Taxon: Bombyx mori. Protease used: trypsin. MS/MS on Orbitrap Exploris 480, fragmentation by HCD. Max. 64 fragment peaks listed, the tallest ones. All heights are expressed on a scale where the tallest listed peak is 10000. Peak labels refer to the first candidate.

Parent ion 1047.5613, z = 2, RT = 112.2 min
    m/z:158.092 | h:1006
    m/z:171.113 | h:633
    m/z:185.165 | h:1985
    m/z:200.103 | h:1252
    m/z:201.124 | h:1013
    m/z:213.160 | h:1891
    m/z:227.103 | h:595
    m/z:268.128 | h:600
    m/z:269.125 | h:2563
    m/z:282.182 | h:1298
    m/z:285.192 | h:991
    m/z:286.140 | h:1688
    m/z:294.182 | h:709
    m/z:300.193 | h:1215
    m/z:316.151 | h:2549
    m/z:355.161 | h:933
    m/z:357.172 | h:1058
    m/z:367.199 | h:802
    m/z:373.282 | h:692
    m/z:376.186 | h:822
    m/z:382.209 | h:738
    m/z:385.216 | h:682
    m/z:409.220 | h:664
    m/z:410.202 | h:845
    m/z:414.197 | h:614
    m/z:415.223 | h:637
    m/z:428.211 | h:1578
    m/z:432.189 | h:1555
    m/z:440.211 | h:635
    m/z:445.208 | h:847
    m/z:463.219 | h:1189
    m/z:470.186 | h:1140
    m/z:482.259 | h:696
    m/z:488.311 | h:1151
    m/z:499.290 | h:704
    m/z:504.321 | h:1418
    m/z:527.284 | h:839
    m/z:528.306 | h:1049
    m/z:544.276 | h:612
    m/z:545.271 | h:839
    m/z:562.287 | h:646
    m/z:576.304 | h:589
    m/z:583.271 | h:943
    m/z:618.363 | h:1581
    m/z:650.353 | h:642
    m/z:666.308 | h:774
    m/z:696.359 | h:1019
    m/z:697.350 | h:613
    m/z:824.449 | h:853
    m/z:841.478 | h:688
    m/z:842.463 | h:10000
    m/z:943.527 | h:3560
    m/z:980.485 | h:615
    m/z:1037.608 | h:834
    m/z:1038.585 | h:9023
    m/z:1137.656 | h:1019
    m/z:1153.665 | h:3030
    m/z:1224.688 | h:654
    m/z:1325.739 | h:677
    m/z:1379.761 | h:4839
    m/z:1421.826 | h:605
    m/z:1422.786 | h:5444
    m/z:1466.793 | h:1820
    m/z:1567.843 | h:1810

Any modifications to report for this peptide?
Negative.

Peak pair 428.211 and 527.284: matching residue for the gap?
The gap amounts to 99.073; the matching residue is valine (V) at residue mass 99.068.

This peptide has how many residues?
A total of 20 residues.

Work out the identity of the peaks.
b3 = 200.103, int GLD = 286.140, y2 = 294.182, int DVT = 316.151, b5-H2O = 410.202, b5 = 428.211, a6 = 499.290, y4 = 504.321, b6 = 527.284, y5 = 618.363, int PLPLDN = 650.353, b8-H2O = 697.350, y8 = 943.527, y10 = 1153.665, y12 = 1379.761, y13 = 1466.793, y14 = 1567.843

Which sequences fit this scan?
AAGLDVTSPEPLPLDNPLFK
Match probability: 99%

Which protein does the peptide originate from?
Glyoxylate reductase/hydroxypyruvate reductase (733128, Q1HPN4), residues 286 to 305.

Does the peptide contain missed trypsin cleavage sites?
The peptide contains none.

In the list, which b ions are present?
b3, b5 and b6.

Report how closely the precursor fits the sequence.
Error in ppm: +1.7 (calculated m/z 1047.5595).